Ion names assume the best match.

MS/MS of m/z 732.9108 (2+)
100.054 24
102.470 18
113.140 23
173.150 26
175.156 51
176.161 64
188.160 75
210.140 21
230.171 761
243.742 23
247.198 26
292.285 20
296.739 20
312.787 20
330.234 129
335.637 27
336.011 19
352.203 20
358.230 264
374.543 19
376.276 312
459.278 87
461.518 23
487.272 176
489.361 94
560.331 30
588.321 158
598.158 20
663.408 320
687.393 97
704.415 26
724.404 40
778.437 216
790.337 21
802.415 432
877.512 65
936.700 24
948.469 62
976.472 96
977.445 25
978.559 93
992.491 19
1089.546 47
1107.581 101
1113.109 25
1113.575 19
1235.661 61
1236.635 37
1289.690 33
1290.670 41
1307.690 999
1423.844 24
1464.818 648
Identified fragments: 376.276 y1 | 489.361 y2 | 663.408 y3 | 778.437 y4 | 877.512 y5 | 978.559 y6 | 1107.581 y7 | 358.230 b1 | 487.272 b2 | 588.321 b3 | 687.393 b4 | 802.415 b5 | 976.472 b6 | 1089.546 b7 | 330.234 a1 | 459.278 a2 | 560.331 a3 | 948.469 a6 | 724.404 prec-17(2+) | 1464.818 prec | 230.171 tag ion
Candidates:
- [TMT6plex]-QETVDC[Propionamide]LK[TMT6plex] [0.99]
Formula: C57[13C]8H111N13[15N]2O20S; Mass error: +0.7 ppm; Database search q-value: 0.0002; Measured neutral mass: 1463.807 Da; Residues the ladder does not order: none

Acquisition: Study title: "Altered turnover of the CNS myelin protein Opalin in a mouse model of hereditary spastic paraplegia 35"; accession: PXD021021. Taxon: Mus musculus. Sample conditions: material: brain myelin; mixed conditions: wild type and FA2H knockout at 6, 13 and 17 months. The peptides result from digestion with trypsin. Instrument used: LTQ Orbitrap Velos. Fragment peaks have been charge-reduced to 1+ wherever their charge could be determined.